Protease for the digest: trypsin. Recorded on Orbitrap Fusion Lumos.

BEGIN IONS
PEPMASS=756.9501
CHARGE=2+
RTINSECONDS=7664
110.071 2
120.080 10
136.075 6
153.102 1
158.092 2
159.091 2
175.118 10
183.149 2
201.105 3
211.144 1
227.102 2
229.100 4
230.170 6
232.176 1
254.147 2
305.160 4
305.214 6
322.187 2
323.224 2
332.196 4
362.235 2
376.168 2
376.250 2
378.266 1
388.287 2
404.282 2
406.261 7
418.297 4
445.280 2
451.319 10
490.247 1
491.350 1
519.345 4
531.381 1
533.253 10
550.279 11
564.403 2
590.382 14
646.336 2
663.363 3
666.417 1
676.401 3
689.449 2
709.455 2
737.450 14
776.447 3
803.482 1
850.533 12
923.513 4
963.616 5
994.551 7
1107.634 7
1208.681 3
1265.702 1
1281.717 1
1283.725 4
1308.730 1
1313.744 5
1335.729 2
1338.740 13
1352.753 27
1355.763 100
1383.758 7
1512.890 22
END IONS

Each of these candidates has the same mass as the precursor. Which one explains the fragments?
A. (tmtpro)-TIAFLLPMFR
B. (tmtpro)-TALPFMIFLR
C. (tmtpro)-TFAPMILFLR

Option A. Number of matched b and y ions: 14 for A, 5 for B and 3 for C.

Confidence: confident
Annotated peaks: 120.080: immonium F, 158.092: y1-NH3+, 175.118: y1+, 305.160: y2-NH3+, 305.214: tag ion, 322.187: y2+, 332.196: int(IAF), 376.168: int(PMF), 378.266: a1+, 406.261: b1+, 445.280: int(IAFL), 491.350: a2+, 519.345: b2+, 533.253: y4-NH3+, 550.279: y4+, 590.382: b3+, 646.336: y5-NH3+, 663.363: y5+, 709.455: a4+, 737.450: b4+, 776.447: y6+, 850.533: b5+, 923.513: y7+, 963.616: b6+, 994.551: y8+, 1107.634: y9+, 1512.890: prec+